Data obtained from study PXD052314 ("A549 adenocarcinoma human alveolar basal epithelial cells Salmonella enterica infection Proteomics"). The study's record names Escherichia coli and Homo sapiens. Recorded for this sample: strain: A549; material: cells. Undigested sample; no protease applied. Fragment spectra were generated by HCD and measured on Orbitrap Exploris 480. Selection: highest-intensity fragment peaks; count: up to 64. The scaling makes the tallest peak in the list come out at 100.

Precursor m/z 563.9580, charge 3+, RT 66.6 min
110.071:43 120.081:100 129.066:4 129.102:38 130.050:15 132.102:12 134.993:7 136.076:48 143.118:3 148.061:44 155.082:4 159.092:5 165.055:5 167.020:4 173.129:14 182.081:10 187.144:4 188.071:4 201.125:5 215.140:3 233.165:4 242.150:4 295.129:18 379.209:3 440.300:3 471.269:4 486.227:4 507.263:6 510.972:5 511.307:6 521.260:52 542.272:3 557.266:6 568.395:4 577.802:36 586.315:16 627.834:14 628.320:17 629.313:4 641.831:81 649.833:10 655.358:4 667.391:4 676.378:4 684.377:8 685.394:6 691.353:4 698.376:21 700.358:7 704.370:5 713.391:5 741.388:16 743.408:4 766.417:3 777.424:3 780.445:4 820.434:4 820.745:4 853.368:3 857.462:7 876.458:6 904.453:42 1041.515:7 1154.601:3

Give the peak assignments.
148.06: y1, 295.13: y2, 486.23: b4, 557.27: b5, 741.39: b7, 904.45: b8, 1041.52: b9, 521.26: b9^2, 1154.60: b10, 577.80: b10^2, 641.83: b11^2, 698.38: b12^2, 130.05: y1-H2O, 713.39: a7, 876.46: a8, 242.15: int LQ, 379.21: int HLQ, 542.27: int YHLQ, 110.07: immonium H, 120.08: immonium F, 136.08: immonium Y

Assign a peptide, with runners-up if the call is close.
  REAEAAIYHLQLFE, very high

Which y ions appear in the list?
y1 and y2.

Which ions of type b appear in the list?
b4, b5, b7, b8, b9, b10, b11 and b12.

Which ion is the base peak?
m/z 120.081 is due to immonium F, that is, the immonium ion of phenylalanine.